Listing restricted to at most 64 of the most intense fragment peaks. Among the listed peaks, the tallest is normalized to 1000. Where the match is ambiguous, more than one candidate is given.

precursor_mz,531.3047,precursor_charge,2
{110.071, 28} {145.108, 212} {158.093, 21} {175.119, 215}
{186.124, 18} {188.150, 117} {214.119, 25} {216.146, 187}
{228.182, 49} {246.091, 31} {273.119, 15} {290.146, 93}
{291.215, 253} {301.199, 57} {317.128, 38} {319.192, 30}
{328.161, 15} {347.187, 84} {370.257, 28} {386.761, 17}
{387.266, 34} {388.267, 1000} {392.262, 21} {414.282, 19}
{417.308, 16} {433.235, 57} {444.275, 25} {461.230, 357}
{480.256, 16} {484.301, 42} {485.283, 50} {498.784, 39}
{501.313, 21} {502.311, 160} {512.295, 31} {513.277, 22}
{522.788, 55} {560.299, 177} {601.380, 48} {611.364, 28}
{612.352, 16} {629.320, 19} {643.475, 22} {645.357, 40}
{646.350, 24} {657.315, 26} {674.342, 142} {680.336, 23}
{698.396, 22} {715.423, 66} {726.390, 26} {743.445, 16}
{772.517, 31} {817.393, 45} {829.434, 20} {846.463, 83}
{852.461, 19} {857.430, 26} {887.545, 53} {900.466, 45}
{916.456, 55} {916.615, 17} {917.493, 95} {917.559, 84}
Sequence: [iTRAQ4plex]-AMNVNPK[iTRAQ4plex]
Conf.: secure
Also possible: -
Mods: an iTRAQ 4-plex tag on the N-terminus and an iTRAQ 4-plex tag on K7
Calculated mass: 1060.5943 Da
Precursor mass error: +0.5 ppm
Cleavages seen: 6 of 6
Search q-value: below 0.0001
Species: Mus musculus
Neutral mass: 1060.595 Da
Order not fixed by the main ion series: none
Explained peaks: y1 (291.215) | y2 (388.267) | y3 (502.311) | y4 (601.380) | y5 (715.423) | y6 (846.463) | b1 (216.146) | b2 (347.187) | b3 (461.230) | b4 (560.299) | b5 (674.342) | y2-H2O (370.257) | y3-H2O (484.301) | y3-NH3 (485.283) | y5-NH3 (698.396) | y6-NH3 (829.434) | b5-NH3 (657.315) | a1 (188.150) | a2 (319.192) | a3 (433.235) | a5 (646.350) | precursor-NH3^2 (522.788) | internal-NV-CO (186.124) | internal-NV (214.119) | internal-MN (246.091) | internal-NVN (328.161) | whole tag (145.108)

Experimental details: The sample is from Mus musculus. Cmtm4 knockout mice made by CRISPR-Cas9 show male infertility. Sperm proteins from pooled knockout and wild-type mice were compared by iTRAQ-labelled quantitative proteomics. Conditions of this sample: material: sperm; itraq mix: Cmtm4 knockout and wild type. enzyme=trypsin. Acquisition instrument: Q Exactive.